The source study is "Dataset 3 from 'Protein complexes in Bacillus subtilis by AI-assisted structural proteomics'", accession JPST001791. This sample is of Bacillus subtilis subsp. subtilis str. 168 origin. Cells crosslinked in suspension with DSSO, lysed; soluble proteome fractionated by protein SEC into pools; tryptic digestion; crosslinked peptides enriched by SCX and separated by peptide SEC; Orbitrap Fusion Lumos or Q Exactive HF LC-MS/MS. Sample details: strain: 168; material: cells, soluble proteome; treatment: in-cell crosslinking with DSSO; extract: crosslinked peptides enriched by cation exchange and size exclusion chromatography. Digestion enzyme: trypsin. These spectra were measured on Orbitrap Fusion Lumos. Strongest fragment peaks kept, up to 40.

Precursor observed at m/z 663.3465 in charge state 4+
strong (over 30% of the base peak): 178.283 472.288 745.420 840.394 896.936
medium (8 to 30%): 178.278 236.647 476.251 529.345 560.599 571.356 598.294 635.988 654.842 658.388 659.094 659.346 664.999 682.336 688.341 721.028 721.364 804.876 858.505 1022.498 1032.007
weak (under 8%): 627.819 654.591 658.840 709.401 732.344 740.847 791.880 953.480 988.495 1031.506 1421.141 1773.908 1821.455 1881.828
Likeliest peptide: HELYDNPLHPYTQALLSSVPVTR
Confidence in the match: fairly confident
Modified residues: none
Theoretical neutral mass: 2649.3551 Da
Precursor mass error: +0.7 ppm
Bonds covered: 8 of 22
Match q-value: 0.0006
Source protein: Oligopeptide transport ATP-binding protein AppF (appF, P42065)
Location: 246-268
Residues whose order the peaks leave open: H1-T12, P20-R23
Explained peaks:
y4 472.288
b14^2 840.394
b15^2 896.936
y7 745.420
y6 658.388
b16^3 635.988
b13^2 804.876
y8 858.505
b17^3 664.999
b14^3 560.599
b18-H2O^2 13C 1032.007
b15^3 598.294
precursor-NH3^4 659.094
precursor-NH3^4 13C 659.346
y5 571.356
y4^2 236.647
b18-H2O^2 1031.506
b12^2 740.847
b16^2 953.480
precursor-H2O^4 658.840